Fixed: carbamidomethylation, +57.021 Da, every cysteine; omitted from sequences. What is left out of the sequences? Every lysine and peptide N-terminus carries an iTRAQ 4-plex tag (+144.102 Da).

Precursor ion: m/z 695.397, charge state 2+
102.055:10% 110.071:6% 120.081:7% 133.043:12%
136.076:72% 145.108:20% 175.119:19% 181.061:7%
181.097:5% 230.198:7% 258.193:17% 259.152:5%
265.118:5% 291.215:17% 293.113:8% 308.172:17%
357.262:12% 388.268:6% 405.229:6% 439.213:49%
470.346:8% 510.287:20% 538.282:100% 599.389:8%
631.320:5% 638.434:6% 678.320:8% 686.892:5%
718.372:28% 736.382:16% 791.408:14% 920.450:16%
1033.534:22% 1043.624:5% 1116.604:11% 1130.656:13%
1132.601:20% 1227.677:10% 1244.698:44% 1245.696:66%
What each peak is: 102.055 immonium E | 145.108 tag ion | 175.119 y1 | 230.198 a1 | 258.193 b1 | 357.262 b2 | 405.229 y3 | 470.346 b3 | 599.389 b4 | 678.320 y6 | 791.408 y7 | 920.450 y8 | 1033.534 y9 | 1116.604 b9 | 1132.601 y10
Putative peptide: LVLELSGEMVR
Match confidence: 99%
Formula: C58[13C]3H108N15[15N]O18S
Calculated monoisotopic mass: 1388.7819 Da
Matched intensity: 27%
Cleavages seen: 8 of 10
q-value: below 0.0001
Species: Mus musculus
Observed mass: 1388.779 Da

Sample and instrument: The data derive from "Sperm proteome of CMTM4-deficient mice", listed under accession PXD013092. The sample under study is from Mus musculus. Sample details: material: sperm; itraq mix: Cmtm4 knockout and wild type. The peptides result from digestion with trypsin. Acquisition instrument: Q Exactive.